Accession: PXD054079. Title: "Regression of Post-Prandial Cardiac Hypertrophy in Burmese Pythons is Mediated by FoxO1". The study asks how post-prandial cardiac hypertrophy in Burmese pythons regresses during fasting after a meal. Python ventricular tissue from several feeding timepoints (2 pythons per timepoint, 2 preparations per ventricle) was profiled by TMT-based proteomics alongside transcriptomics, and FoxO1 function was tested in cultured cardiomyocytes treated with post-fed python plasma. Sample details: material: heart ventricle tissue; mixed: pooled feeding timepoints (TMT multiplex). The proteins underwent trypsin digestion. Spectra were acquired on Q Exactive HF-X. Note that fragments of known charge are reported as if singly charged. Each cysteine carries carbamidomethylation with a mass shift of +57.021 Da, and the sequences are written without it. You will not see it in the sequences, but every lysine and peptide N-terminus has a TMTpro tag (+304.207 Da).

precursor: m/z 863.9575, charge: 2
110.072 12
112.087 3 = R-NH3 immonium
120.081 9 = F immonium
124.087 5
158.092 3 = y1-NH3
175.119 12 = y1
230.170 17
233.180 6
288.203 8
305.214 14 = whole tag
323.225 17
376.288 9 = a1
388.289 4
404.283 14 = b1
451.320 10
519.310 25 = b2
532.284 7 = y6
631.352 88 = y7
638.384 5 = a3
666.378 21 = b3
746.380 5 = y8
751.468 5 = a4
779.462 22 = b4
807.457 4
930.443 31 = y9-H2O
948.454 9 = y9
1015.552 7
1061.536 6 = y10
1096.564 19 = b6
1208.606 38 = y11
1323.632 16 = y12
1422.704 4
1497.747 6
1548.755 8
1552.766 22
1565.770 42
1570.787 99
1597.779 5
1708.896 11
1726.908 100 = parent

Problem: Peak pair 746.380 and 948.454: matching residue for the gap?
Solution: Peak-to-peak difference 202.074; matches tryptophan (W) with oxidation, residue mass 202.074.

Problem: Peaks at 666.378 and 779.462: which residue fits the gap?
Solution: The gap comes to 113.084. The residue that fits is leucine or isoleucine (L/I), residue mass 113.084.

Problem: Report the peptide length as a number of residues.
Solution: It has 13 residues.

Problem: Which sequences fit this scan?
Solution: VDFLW[Oxidation]DVGSGVGR
Probability correct: 0.90